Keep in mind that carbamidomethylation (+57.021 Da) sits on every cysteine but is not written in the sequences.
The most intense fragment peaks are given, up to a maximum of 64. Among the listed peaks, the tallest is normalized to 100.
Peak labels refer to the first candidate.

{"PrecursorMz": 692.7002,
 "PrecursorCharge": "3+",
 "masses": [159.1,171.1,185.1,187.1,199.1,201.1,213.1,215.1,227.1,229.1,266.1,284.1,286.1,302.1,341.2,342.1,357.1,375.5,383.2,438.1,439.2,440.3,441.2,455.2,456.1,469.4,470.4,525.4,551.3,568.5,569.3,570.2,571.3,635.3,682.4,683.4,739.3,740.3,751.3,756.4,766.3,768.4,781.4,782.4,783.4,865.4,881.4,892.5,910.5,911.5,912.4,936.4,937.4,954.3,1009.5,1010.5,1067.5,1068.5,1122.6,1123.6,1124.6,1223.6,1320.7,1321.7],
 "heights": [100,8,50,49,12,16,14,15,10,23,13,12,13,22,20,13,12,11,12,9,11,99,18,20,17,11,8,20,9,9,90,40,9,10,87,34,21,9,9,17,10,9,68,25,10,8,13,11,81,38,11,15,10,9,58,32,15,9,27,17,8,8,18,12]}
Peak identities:
a2: 159.1
y4: 440.3
y5: 569.3
y6: 682.4
y8: 910.5
y7: 781.4
y9: 1009.5
y1: 185.1
b2: 187.1
y5 13C: 570.2
y8 13C: 911.5
y6 13C: 683.4
y9 13C: 1010.5
y10: 1122.6
y7 13C: 782.4
b3: 302.1
b7-NH3: 739.3
b10-H2O 2+: 525.4
y4 13C: 441.2
y12: 1320.7
y10 13C: 1123.6
b7: 756.4
b10: 1067.5
b9-H2O or y17-H2O 2+: 936.4
y3: 383.2
y12 13C: 1321.7
y2: 284.1
y8-H2O: 892.5
y5-H2O: 551.3
b10 13C: 1068.5
b7-NH3 13C: 740.3
b9: 954.3
y11: 1223.6
Best hit: SVDPENNPTLVEVLEGVVR[+10.0083]
ID confidence: very high
Elemental formula: C83[13C]6H148N20[15N]4O32
Monoisotopic mass: 2075.0774 Da
Precursor mass error: +0.7 ppm
Cleavages seen: 14 of 18
Taxon: Homo sapiens
Neutral mass: 2075.079 Da
Order not shown by the fragments: S1-V2, P4-N7

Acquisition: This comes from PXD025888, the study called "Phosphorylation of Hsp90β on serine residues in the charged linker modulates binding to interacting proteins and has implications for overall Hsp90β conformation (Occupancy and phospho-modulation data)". The sample material stems from Homo sapiens. The instrument in this experiment was Orbitrap Fusion. Fragment tolerance: 0.5 m/z.